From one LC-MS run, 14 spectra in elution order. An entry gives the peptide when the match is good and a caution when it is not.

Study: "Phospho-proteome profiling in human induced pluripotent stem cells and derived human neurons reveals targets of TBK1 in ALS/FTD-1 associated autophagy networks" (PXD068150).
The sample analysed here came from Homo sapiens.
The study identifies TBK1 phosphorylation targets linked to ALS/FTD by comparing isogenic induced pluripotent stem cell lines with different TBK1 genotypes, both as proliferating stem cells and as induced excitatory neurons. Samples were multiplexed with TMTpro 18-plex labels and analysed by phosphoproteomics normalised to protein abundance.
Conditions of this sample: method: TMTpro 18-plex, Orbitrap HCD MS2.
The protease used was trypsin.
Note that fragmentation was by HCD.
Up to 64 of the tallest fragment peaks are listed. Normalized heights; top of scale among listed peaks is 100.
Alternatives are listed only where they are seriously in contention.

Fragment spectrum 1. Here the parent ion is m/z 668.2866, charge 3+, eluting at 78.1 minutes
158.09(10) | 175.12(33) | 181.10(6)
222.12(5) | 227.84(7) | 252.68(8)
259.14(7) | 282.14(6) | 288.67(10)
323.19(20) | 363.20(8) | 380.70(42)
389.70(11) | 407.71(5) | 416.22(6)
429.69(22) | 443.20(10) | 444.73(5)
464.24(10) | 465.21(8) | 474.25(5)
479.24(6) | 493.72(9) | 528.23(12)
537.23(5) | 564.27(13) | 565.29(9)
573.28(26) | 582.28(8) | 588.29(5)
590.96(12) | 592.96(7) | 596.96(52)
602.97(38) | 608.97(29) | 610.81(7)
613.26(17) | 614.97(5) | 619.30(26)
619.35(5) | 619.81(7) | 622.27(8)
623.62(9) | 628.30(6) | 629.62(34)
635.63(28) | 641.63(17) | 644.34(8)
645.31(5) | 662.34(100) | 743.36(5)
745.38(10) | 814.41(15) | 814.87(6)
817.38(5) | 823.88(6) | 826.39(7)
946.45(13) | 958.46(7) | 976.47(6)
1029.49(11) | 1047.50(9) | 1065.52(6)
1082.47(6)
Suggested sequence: (tmtpro)-RDS(ph)DAGSST(ph)PTTSTR, 0.85 or (tmtpro)-RDS(ph)DAGSS(ph)TPTTSTR, 0.10 or (tmtpro)-RDS(ph)DAGS(ph)STPTTSTR, 0.05
Positional isomers that this scan does not fully resolve.
Labelled peaks under the best match:
662.34 → y6
380.70 → b4-98(2+)
175.12 → y1
635.63 → parent-98(3+)
429.69 → b4(2+)
323.19 → b3-98(2+)
528.23 → b7-18(2+)
464.24 → y4
158.09 → y1-17
745.38 → y7-98
288.67 → b2(2+)
1047.50 → y11-98
565.29 → y5
493.72 → b6(2+)
363.20 → y3
622.27 → b9-98(2+)
465.21 → b5(2+)
644.34 → y6-18
259.14 → y2-17
416.22 → b5-98(2+)
976.47 → y10-98
444.73 → b6-98(2+)
537.23 → b7(2+)
645.31 → y6-17

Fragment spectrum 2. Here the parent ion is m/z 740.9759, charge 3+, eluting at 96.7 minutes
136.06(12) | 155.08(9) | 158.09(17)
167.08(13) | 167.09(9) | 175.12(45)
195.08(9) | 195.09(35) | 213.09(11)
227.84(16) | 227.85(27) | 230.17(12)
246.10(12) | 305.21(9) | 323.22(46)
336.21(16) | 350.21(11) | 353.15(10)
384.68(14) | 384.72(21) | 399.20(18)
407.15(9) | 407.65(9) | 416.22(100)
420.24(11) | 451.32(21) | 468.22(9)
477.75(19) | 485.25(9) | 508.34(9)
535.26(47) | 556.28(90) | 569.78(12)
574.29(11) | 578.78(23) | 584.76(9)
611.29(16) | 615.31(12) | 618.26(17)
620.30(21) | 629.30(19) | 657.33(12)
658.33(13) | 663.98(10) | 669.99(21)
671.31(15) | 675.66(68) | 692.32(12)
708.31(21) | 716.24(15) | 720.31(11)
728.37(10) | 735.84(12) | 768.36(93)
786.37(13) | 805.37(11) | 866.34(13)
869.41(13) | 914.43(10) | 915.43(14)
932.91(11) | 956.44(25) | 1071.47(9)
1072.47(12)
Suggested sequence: (tmtpro)-HGSLS(ph)ADDSTPDAS(ph)PGSR, 0.90 or (tmtpro)-HGS(ph)LSADDSTPDAS(ph)PGSR, 0.10
Positional isomers that this scan does not fully resolve.
Labelled peaks under the best match:
416.22 → y4
768.36 → y8-98
556.28 → y6-98
535.26 → b8-98(2+)
175.12 → y1
956.44 → y10-98
578.78 → b9-98(2+)
708.31 → parent-98(3+)
384.72 → b5-98(2+)
629.30 → b10-98(2+)
477.75 → b7-98(2+)
399.20 → y4-17
158.09 → y1-17
671.31 → y7-98
384.68 → y8-98(2+)
869.41 → y9-98
866.34 → y8
350.21 → b4(2+)
420.24 → b6-98(2+)
213.09 → internal PD
485.25 → y5-98
155.08 → internal PG
305.21 → cleaved tag
1071.47 → y11-98

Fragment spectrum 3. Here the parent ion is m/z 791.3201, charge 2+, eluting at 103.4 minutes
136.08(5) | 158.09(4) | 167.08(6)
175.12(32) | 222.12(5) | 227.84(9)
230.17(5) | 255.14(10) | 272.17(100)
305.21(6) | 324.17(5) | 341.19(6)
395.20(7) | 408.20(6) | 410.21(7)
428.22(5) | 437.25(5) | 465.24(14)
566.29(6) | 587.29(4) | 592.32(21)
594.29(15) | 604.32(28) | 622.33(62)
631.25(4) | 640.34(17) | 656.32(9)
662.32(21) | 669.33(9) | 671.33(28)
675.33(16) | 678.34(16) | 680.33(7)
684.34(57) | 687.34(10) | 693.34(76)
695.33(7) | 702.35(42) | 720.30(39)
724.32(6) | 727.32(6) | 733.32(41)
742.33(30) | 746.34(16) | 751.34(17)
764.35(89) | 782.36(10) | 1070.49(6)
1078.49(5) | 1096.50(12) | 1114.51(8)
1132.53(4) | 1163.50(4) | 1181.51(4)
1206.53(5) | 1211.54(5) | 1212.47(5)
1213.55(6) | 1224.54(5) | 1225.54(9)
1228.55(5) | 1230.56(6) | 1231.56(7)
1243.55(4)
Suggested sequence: (tmtpro)-C(cam)ETS(ph)PPSS(ph)PR, 0.95
Labelled peaks:
272.17 → y2
764.35 → b4-98
622.33 → y6-98
720.30 → y6
175.12 → y1
742.33 → parent-98(2+)
594.29 → b2
465.24 → b1
255.14 → y2-17
695.33 → b3
566.29 → a2
305.21 → cleaved tag
341.19 → y3-98
428.22 → y4-98
437.25 → a1
158.09 → y1-17

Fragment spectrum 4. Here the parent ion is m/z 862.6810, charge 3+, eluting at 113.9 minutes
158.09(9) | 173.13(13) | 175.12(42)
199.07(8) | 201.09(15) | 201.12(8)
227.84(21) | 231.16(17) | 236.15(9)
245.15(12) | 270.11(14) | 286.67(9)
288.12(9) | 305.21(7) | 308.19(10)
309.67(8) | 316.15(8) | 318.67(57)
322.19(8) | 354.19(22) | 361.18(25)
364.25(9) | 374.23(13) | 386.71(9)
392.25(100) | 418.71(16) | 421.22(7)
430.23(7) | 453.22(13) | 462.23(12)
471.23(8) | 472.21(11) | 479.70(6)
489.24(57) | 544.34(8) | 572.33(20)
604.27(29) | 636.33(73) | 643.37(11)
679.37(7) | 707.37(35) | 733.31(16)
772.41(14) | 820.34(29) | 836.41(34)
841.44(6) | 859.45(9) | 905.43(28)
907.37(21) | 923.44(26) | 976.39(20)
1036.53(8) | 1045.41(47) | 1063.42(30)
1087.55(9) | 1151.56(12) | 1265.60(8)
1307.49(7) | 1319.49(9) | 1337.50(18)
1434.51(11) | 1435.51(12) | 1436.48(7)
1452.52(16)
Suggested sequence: (tmtpro)-SPM(ox)AESLDGGC(cam)SS(ph)SSEDQGER, 0.90 or (tmtpro)-SPM(ox)AESLDGGC(cam)S(ph)SSSEDQGER, 0.05
Positional isomers that this scan does not fully resolve.
Labelled peaks under the best match:
392.25 → b1
636.33 → b3
489.24 → y4
175.12 → y1
707.37 → b4
836.41 → b5
1063.42 → y10-98
604.27 → y5
820.34 → y7
905.43 → b6-18
923.44 → b6
361.18 → y3
907.37 → y8
572.33 → b3-64
976.39 → y9-98
1337.50 → y13-98
1452.52 → y14-98
733.31 → y6
201.09 → internal AE
772.41 → b5-64
270.11 → internal AES-18
173.13 → internal SL-28
1151.56 → b8
472.21 → y4-17
643.37 → b4-64
1087.55 → b8-64
859.45 → b6-64
288.12 → internal AES
158.09 → y1-17
364.25 → a1
316.15 → internal SLD
1036.53 → b7
471.23 → y4-18
1265.60 → b10
201.12 → internal SL
305.21 → cleaved tag
679.37 → a4

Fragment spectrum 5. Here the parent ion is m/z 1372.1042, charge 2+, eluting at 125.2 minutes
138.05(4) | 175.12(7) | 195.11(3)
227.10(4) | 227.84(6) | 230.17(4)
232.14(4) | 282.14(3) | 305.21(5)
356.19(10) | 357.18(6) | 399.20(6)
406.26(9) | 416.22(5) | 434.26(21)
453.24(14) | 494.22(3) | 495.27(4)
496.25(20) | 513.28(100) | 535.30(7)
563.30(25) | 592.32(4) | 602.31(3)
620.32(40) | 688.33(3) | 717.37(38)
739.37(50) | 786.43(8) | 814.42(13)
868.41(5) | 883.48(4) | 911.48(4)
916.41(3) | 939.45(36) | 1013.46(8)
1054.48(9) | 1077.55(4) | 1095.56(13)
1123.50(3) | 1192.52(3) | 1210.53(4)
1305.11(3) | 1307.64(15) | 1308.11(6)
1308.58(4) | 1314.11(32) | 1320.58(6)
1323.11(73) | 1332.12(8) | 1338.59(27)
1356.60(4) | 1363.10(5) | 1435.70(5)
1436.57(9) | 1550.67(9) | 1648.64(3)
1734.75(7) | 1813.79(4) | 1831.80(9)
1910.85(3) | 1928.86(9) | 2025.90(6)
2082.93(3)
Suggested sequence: (tmtpro)-EEGPPPPSPDGASS(ph)DAEPEPPSGR, 0.80 or (tmtpro)-EEGPPPPSPDGAS(ph)SDAEPEPPSGR, 0.20
Positional isomers that this scan does not fully resolve.
Labelled peaks under the best match:
513.28 → y5
1323.11 → parent-98(2+)
739.37 → y7
620.32 → b3
717.37 → b4
939.45 → y9
1338.59 → y14-98
563.30 → b2
434.26 → b1
496.25 → y5-17
1307.64 → b10
814.42 → b5
1095.56 → b8
1831.80 → y19-98
1928.86 → y20-98
406.26 → a1
1436.57 → y14
1054.48 → y10
1550.67 → y16-98
786.43 → a5
1013.46 → y21-98(2+)
535.30 → a2
175.12 → y1
1734.75 → y18-98
2025.90 → y21-98
399.20 → y4-17
1363.10 → parent-18(2+)
868.41 → y8
305.21 → cleaved tag
1435.70 → b12
416.22 → y4
495.27 → y5-18
1077.55 → b8-18
232.14 → y2
883.48 → a6
1210.53 → y12-98
911.48 → b6
227.10 → internal EP
592.32 → a3
494.22 → internal PPSPD
282.14 → internal PPS
1123.50 → y11-98
1648.64 → y16
916.41 → y19-98(2+)
195.11 → internal PP
2082.93 → y22-98
602.31 → b3-18

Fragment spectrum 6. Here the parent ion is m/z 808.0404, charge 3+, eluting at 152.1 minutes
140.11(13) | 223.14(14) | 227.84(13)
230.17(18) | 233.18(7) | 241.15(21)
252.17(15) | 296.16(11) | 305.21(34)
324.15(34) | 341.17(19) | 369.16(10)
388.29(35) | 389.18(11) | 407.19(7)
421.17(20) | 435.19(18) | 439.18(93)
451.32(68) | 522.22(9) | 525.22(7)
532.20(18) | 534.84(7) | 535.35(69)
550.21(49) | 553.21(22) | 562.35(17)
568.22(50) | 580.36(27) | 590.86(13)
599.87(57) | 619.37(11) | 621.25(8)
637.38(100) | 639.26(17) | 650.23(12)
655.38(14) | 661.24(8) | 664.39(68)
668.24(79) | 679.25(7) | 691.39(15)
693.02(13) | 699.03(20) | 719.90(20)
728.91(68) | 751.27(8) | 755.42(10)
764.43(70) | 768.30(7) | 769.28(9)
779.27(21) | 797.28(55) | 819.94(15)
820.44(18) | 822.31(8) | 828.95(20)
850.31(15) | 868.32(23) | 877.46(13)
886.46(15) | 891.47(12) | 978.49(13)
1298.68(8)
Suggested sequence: not identified

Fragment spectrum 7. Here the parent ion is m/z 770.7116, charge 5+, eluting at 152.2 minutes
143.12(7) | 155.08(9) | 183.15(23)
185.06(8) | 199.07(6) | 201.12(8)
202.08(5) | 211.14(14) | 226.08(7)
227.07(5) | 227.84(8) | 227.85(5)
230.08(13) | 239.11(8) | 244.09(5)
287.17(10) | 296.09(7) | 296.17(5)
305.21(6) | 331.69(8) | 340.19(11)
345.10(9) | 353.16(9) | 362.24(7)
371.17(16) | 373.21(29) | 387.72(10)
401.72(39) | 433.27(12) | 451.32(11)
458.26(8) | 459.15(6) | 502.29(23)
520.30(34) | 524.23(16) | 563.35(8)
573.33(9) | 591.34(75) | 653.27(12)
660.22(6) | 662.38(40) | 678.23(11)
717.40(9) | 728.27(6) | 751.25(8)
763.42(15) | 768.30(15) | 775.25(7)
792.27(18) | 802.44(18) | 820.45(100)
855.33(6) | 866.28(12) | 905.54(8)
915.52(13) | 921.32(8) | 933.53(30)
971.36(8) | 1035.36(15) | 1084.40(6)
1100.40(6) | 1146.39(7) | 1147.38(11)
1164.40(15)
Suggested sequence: (tmtpro)-GASAATGIPLES(ph)DEDSNDNDNDIENENC(cam)M(ox)HTN, 0.50 or (tmtpro)-GASAATGIPLESDEDS(ph)NDNDNDIENENC(cam)M(ox)HTN, 0.40
Positional isomers that this scan does not fully resolve.
Labelled peaks under the best match:
820.45 → b7
591.34 → b4
662.38 → b5
520.30 → b3
933.53 → b8
502.29 → b3-18
183.15 → internal IP-28
792.27 → y6
802.44 → b7-18
371.17 → y3
1035.36 → y8
763.42 → b6
1164.40 → y9
211.14 → internal IP
915.52 → b8-18
230.08 → internal ND
433.27 → b2
340.19 → internal PLE
1147.38 → y9-17
678.23 → y5
573.33 → b4-18
353.16 → y3-18
345.10 → internal DND
905.54 → a8
239.11 → internal HT
971.36 → y8-64
751.25 → internal PLES(ph)DE
563.35 → a4
921.32 → y7
775.25 → y6-17
226.08 → internal EN-18
1146.39 → y9-18
362.24 → b1
459.15 → internal NDND
728.27 → y6-64
1100.40 → y9-64
305.21 → cleaved tag
660.22 → y5-18
202.08 → internal SN
244.09 → internal EN

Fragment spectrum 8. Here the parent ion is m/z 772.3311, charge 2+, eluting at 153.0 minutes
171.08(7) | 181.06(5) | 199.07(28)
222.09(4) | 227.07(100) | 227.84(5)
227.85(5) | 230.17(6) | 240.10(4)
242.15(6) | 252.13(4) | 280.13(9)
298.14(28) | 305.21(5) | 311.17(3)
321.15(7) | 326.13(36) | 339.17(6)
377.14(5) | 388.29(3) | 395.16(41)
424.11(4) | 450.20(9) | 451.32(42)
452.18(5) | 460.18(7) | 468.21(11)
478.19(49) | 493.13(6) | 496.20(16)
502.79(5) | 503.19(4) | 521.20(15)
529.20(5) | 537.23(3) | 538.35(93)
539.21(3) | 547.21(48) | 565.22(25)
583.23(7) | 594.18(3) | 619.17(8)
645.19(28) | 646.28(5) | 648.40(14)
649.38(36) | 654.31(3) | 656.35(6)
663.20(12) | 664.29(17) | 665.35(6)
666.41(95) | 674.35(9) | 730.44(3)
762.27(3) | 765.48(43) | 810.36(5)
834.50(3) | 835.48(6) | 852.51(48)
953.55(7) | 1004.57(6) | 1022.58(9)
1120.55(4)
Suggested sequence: (ac)-S(ph)DVS(ph)TSVQSK(tmtpro), 0.99
Labelled peaks:
227.07 → b2-98
666.41 → y3
538.35 → y2
852.51 → y5
765.48 → y4
451.32 → y1
326.13 → b3-98
649.38 → y3-17
648.40 → y3-18
1022.58 → y7-98
953.55 → y6
835.48 → y5-17
493.13 → b4-98
305.21 → cleaved tag
424.11 → b3
1120.55 → y7
834.50 → y5-18
594.18 → b5-98

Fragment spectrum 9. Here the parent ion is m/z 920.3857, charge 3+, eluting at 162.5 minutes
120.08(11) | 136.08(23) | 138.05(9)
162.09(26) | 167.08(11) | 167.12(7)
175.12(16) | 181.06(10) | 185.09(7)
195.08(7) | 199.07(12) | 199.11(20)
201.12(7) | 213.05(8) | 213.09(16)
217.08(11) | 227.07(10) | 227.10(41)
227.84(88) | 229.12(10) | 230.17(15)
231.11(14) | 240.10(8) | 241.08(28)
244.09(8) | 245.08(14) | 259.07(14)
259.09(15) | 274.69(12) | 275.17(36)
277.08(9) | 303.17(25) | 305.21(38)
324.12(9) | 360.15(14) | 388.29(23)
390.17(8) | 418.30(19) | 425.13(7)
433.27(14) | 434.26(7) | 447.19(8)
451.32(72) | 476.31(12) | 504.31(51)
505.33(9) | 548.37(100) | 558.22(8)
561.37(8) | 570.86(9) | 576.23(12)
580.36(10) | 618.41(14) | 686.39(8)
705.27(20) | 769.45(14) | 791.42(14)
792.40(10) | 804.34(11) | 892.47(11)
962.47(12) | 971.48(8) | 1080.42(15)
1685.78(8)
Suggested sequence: unidentified

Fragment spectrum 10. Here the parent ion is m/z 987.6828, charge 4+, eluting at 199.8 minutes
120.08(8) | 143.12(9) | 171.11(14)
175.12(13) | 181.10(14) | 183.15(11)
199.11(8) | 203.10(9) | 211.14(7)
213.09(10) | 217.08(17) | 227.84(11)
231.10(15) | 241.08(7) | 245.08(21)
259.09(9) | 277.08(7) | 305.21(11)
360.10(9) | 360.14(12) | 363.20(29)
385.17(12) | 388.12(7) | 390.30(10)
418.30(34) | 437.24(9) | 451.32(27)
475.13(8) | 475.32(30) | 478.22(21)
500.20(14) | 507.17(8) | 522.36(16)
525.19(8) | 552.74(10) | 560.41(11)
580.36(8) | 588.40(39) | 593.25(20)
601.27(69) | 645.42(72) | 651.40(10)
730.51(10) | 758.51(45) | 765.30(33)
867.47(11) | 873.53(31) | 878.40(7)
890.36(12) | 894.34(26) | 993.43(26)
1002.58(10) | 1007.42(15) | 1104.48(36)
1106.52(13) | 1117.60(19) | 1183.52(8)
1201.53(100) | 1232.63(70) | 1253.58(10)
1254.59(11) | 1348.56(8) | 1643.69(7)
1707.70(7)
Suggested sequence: (tmtpro)-LGLGIDEDDPTADDTS(ph)AAVTEEM(ox)PPLEGDDDTSR, 0.40 or (tmtpro)-LGLGIDEDDPT(ph)ADDTSAAVTEEM(ox)PPLEGDDDTSR, 0.30 or (tmtpro)-LGLGIDEDDPTADDT(ph)SAAVTEEM(ox)PPLEGDDDTSR, 0.25
Positional isomers that this scan does not fully resolve.
Labelled peaks under the best match:
1201.53 → y11
645.42 → b4
1232.63 → b9
601.27 → y11(2+)
758.51 → b5
588.40 → b3
1104.48 → y10
418.30 → b1
765.30 → y7
873.53 → b6
475.32 → b2
363.20 → y3
894.34 → y8
478.22 → y4
245.08 → internal DE
593.25 → y5
1117.60 → b8
217.08 → internal DT
231.10 → internal TE
1007.42 → y9
181.10 → internal PT-18
500.20 → internal PTADD
171.11 → internal GL
175.12 → y1
385.17 → internal DPTA
360.14 → internal TEE
183.15 → internal PL-28
560.41 → a3
305.21 → cleaved tag
730.51 → a5
552.74 → y10(2+)
1002.58 → b7
390.30 → a1
213.09 → internal DP
360.10 → internal DED
203.10 → internal TE-28
143.12 → internal GL-28
437.24 → internal PPLE
259.09 → internal EE
475.13 → internal DEDD
507.17 → internal TEEM(ox)
199.11 → internal PT
1183.52 → y11-18
1348.56 → y12
241.08 → internal EE-18
1707.70 → y15
1643.69 → y15-64
277.08 → internal EM(ox)
211.14 → internal PL

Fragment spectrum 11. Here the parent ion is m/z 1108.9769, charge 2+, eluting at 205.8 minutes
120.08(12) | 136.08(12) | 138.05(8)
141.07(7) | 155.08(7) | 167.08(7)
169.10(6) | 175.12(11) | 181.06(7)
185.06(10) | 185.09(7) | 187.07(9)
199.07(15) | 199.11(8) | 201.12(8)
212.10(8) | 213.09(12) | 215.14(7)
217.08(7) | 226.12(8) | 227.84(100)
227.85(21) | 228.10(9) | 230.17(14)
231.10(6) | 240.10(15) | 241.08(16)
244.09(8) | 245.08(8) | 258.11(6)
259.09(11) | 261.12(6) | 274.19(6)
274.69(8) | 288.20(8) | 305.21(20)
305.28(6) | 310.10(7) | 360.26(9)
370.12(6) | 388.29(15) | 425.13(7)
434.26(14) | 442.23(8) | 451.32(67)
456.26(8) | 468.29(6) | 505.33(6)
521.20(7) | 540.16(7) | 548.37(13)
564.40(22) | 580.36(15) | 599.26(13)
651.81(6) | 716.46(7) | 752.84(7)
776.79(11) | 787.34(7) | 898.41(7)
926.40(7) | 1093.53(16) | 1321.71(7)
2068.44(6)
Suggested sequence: no reliable match

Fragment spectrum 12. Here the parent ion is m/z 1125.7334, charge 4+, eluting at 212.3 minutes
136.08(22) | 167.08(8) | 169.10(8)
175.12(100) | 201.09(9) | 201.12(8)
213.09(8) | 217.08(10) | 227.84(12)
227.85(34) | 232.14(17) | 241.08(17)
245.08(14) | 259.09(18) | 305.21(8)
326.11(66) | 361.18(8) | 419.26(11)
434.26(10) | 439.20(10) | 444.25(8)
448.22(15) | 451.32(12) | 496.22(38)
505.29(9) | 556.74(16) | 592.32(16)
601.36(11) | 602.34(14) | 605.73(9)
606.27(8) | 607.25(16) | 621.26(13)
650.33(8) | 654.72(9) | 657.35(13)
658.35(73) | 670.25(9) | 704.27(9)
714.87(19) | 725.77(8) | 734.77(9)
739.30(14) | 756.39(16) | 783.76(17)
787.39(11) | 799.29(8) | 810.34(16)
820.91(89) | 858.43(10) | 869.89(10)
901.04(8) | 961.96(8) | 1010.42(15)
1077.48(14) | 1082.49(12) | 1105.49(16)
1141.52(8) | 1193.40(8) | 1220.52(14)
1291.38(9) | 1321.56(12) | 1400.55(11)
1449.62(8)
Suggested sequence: (tmtpro)-NLS(ph)PS(ph)QEEAGLEDGVSGEISDTELEQTDSC(cam)AEPLSEGR, 0.20 or (tmtpro)-NLS(ph)PSQEEAGLEDGVS(ph)GEISDTELEQTDSC(cam)AEPLSEGR, 0.15 or (tmtpro)-NLSPS(ph)QEEAGLEDGVS(ph)GEISDTELEQTDSC(cam)AEPLSEGR, 0.15 or (tmtpro)-NLS(ph)PSQEEAGLEDGVSGEIS(ph)DTELEQTDSC(cam)AEPLSEGR, 0.15 or anything else, 0.35
Positional isomers that this scan does not fully resolve.
Labelled peaks under the best match:
175.12 → y1
658.35 → y6
232.14 → y2
1105.49 → y10
448.22 → y4
1010.42 → y18-17(2+)
1220.52 → y11
1321.56 → y12
419.26 → b1
601.36 → b3-98
787.39 → y7
858.43 → y8
305.21 → cleaved tag
1449.62 → y13
361.18 → y3

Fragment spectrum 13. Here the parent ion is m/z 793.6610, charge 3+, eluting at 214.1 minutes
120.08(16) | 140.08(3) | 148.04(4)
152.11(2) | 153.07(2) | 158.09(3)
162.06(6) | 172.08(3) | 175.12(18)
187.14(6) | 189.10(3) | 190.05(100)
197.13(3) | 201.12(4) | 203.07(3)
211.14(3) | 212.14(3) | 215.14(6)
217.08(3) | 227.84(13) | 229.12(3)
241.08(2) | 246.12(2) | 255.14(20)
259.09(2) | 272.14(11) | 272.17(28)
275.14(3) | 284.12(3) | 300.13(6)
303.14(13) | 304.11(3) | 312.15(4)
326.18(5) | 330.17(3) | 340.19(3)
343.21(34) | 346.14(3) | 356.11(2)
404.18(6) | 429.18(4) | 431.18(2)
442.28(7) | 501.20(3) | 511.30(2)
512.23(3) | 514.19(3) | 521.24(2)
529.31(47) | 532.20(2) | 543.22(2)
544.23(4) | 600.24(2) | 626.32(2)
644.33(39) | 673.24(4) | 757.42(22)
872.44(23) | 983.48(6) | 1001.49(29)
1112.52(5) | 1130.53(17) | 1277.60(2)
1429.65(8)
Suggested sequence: (ac)-M(ox)LTDSGGGGT(ph)SFEEDLDSVAPR, 0.35 or (ac)-M(ox)LTDSGGGGTS(ph)FEEDLDSVAPR, 0.35 or (ac)-M(ox)LTDS(ph)GGGGTSFEEDLDSVAPR, 0.25
Positional isomers that this scan does not fully resolve.
Labelled peaks under the best match:
190.05 → b1
529.31 → y5
644.33 → y6
343.21 → y3
1001.49 → y9
272.17 → y2
872.44 → y8
757.42 → y7
255.14 → y2-17
175.12 → y1
1130.53 → y10
120.08 → immonium F
303.14 → b2
442.28 → y4
187.14 → internal LT-28
404.18 → b3
215.14 → internal LT
983.48 → y9-18
162.06 → a1
326.18 → y3-17
1112.52 → y10-18
312.15 → internal LTD-18
201.12 → internal DL-28
229.12 → internal DL
158.09 → y1-17
197.13 → internal LT-18
330.17 → internal LTD
217.08 → internal TD
203.07 → internal DS
275.14 → a2
340.19 → b3-64
304.11 → internal TDS
501.20 → b4-18
1277.60 → y11
241.08 → internal EE-18
626.32 → y6-18
259.09 → internal EE
511.30 → y5-18
431.18 → internal DLDS

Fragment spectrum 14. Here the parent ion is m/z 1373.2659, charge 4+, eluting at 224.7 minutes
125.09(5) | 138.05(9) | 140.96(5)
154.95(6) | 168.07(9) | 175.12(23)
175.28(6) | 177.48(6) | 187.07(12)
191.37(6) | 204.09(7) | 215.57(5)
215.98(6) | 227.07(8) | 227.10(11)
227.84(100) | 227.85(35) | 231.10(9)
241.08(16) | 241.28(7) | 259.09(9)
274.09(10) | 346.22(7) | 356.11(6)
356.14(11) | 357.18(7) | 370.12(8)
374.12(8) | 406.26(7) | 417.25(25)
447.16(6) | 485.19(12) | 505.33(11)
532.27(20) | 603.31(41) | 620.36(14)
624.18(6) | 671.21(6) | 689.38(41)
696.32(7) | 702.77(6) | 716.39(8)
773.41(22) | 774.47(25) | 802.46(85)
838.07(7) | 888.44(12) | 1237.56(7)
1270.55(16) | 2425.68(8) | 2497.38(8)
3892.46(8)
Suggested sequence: none found